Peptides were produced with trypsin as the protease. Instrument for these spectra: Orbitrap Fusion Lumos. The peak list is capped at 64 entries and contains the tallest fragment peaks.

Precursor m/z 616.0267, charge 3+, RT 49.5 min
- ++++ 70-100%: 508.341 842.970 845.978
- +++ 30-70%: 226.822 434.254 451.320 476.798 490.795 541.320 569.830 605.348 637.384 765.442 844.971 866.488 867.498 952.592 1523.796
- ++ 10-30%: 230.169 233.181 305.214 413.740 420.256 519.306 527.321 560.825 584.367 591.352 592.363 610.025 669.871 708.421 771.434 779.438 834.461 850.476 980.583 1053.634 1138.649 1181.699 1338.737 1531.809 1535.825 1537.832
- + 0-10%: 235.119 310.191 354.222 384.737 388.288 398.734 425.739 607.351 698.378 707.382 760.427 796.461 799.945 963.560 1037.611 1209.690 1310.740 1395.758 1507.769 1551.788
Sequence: (+304.21)-RYTAAITGAEGK(+304.21), probability 0.99
PTMs: a TMTpro tag on the N-terminus and a TMTpro tag on K12 | Precursor mass error: -1.2 ppm | Intensity explained: 57% | Backbone bonds with an ion: 8 of 11 | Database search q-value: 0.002 | Observed mass: 1845.058 Da | Specificity: one end was not made by the enzyme | Order not shown by the fragments: R1-A4
Fragment annotation:
* 305.214 = tag ion
* 310.191 = y3-H2O(2+)
* 398.734 = b4(2+)
* 425.739 = b5-NH3(2+)
* 434.254 = b5(2+)
* 451.320 = y1
* 490.795 = b6(2+)
* 508.341 = y2
* 541.320 = b7(2+)
* 560.825 = b8-H2O(2+)
* 569.830 = b8(2+)
* 605.348 = b9(2+)
* 607.351 = b2-NH3
* 610.025 = parent-H2O(3+)
* 637.384 = y3
* 669.871 = b10(2+)
* 698.378 = b11(2+)
* 708.421 = y4
* 765.442 = y5
* 779.438 = b4-NH3
* 796.461 = b4
* 850.476 = b5-NH3
* 866.488 = y6
* 867.498 = b5
* 952.592 = a6
* 963.560 = b6-NH3
* 980.583 = b6
* 1138.649 = b8
* 1181.699 = a9
* 1209.690 = b9
* 1310.740 = a10
* 1338.737 = b10
* 1395.758 = b11